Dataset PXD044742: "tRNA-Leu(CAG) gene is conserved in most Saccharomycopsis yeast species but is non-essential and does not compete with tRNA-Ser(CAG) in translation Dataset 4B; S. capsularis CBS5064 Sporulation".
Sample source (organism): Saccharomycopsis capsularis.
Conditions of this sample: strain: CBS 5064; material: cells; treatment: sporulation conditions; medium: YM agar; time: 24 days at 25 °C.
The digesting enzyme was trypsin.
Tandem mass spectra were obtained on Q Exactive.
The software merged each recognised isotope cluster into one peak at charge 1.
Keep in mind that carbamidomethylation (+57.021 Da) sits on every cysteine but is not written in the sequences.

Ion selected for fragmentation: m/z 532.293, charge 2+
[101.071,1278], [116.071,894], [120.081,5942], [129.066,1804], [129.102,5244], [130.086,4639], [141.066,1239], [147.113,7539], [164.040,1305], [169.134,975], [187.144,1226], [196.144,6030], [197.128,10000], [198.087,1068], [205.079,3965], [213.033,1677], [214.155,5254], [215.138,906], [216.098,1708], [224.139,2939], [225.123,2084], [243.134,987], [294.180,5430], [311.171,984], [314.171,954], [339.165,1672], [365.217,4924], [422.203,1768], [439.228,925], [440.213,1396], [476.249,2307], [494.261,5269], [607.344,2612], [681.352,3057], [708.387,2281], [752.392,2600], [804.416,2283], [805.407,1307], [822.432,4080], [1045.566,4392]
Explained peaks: y1 +K at 147.113, y2 +F at 294.180, y3 +A at 365.217, y4 +E at 494.261, y5 +I at 607.344, y6 +T at 708.387, y7 +N at 822.432, y1-H2O at 129.102, y1-NH3 at 130.086, y4-H2O at 476.249, y7-H2O at 804.416, y7-NH3 at 805.407, b2-H2O at 224.139, b2-NH3 at 225.123, b3-NH3 at 339.165, b4-H2O at 439.228, b4-NH3 at 440.213, b6-H2O at 681.352, b7-H2O at 752.392, a1 at 101.071, a2 at 214.155, int TI-CO at 187.144, int TI-H2O at 197.128, int NT-H2O at 198.087, int TI at 215.138, int NT at 216.098, int IE at 243.134, int IEA at 314.171, imm. F at 120.081
Putative IDs: {"QLNTIEAFK": "99%"}
Modified residues: none | Formula: C48H78N12O15 | Share of listed intensity explained: 79% | Backbone bonds with an ion: 7 of 8 | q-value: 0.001